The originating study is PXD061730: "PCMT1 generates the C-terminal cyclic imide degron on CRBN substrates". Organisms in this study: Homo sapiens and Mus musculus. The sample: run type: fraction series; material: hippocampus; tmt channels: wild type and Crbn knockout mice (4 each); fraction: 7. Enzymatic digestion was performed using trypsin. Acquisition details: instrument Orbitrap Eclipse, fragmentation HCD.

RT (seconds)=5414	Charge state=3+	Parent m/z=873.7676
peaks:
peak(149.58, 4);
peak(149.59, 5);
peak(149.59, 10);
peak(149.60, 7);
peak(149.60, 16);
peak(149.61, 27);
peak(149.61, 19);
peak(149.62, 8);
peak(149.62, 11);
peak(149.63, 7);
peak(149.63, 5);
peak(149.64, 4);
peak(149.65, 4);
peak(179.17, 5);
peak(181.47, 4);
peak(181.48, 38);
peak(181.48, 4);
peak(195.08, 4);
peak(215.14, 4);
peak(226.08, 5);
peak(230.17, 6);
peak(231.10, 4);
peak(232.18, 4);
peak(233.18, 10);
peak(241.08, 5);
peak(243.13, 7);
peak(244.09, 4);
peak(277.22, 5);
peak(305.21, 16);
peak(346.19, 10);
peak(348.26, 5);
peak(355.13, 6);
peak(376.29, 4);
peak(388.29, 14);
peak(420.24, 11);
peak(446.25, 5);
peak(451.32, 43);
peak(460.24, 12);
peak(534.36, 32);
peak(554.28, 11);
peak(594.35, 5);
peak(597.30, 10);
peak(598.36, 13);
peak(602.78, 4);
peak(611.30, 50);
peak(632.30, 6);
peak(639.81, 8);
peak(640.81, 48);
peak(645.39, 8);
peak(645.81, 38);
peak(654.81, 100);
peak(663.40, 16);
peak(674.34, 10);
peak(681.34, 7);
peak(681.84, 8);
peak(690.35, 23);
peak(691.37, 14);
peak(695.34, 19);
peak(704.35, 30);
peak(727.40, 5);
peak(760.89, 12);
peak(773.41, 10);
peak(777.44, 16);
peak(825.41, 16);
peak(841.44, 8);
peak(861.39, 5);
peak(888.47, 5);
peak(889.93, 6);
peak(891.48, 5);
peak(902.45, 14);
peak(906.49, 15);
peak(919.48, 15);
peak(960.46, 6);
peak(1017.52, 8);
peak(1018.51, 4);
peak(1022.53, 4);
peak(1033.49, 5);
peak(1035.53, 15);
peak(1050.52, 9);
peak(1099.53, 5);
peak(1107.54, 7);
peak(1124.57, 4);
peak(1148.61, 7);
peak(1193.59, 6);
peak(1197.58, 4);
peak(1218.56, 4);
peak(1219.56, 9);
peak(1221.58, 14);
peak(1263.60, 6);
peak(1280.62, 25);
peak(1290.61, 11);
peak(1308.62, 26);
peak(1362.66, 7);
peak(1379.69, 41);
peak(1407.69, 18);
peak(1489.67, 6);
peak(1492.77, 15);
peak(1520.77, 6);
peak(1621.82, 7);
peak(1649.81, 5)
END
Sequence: (tmtpro)-N(deam)RDVEMGNSVIEENEM(ox)K(tmtpro) (0.99)
Mods: a TMTpro tag on the N-terminus, deamidation on N1, oxidation on M16 and a TMTpro tag on K17; Chemical formula: C95[13C]14H181N25[15N]4O40S2; Precursor error: -0.1 ppm; Explained intensity: 64%; Bonds covered: 14 of 16; Measured neutral mass: 2618.281 Da
Peak assignments:
| m/z | ion |
|---|---|
| 451.32 | y1 |
| 598.36 | y2 |
| 727.40 | y3 |
| 841.44 | y4 |
| 1099.53 | y6 |
| 420.24 | b1 |
| 691.37 | b3 |
| 346.19 | b3(2+) |
| 919.48 | b5 |
| 460.24 | b5(2+) |
| 1050.52 | b6 |
| 1107.54 | b7 |
| 554.28 | b7(2+) |
| 1221.58 | b8 |
| 611.30 | b8(2+) |
| 1308.62 | b9 |
| 654.81 | b9(2+) |
| 1407.69 | b10 |
| 704.35 | b10(2+) |
| 1520.77 | b11 |
| 760.89 | b11(2+) |
| 1649.81 | b12 |
| 825.41 | b12(2+) |
| 889.93 | b13(2+) |
| 534.36 | y2-CH4SO |
| 663.40 | y3-CH4SO |
| 777.44 | y4-CH4SO |
| 906.49 | y5-CH4SO |
| 1035.53 | y6-CH4SO |
| 1148.61 | y7-CH4SO |
| 674.34 | b3-NH3 |
| 773.41 | b4-NH3 |
| 902.45 | b5-NH3 |
| 1033.49 | b6-NH3 |
| 602.78 | b8-NH3(2+) |
| 1290.61 | b9-H2O |
| 645.81 | b9-H2O(2+) |
| 695.34 | b10-H2O(2+) |
| 891.48 | a5 |
| 1022.53 | a6 |
| 1193.59 | a8 |
| 1280.62 | a9 |
| 1379.69 | a10 |
| 1492.77 | a11 |
| 1621.82 | a12 |
| 215.14 | int. IE-CO |
| 226.08 | int. EN-H2O |
| 243.13 | int. IE |
| 244.09 | int. EN |
| 305.21 | whole tag |